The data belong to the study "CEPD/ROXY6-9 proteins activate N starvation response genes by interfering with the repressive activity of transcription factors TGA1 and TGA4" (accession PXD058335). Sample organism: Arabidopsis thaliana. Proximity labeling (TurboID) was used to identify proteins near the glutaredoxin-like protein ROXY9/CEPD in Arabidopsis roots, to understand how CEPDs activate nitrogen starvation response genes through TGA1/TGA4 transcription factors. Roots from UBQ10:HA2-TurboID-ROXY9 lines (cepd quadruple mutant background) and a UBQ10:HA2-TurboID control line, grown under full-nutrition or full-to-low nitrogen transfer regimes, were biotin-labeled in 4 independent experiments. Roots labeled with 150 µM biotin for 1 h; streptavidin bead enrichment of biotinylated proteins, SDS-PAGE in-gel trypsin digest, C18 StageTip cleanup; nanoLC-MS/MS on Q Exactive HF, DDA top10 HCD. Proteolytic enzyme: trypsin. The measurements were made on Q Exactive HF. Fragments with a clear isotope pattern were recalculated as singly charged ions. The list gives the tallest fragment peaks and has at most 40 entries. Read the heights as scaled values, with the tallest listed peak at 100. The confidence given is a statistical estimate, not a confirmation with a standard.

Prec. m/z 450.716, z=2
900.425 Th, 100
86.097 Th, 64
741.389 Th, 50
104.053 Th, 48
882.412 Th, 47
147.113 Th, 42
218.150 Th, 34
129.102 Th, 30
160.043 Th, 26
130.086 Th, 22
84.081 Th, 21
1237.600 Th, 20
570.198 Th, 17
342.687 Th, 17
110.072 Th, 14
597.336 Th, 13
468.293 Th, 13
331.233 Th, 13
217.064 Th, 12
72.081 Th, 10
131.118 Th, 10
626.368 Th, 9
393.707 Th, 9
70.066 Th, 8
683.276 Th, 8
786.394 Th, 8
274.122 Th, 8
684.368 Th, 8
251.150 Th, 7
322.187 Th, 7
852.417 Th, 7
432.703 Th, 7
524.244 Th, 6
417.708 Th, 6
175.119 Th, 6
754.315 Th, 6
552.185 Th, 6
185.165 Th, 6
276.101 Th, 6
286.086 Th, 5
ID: (+27.99)-MGSEHLAK, probability 90%
PTMs: formylation on the N-terminus; Chemical formula: C37H61N11O13S; Matched intensity: 78%; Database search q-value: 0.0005; Measured neutral mass: 899.417 Da; Order taken from the database: none
Peak identities: {"parent": 900.425, "imm L/I": 86.097, "y7": 741.389, "imm M": 104.053, "y1": 147.113, "y2": 218.150, "y1-H2O": 129.102, "b1": 160.043, "y1-NH3": 130.086, "imm K-NH3": 84.081, "b5": 570.198, "y6++": 342.687, "imm H": 110.072, "y5": 597.336, "y4": 468.293, "y3": 331.233, "b2": 217.064, "b6": 683.276, "y6": 684.368, "internal-HL": 251.150, "internal-HLA": 322.187, "b7": 754.315, "b5-H2O": 552.185, "a3": 276.101, "b3-H2O": 286.086}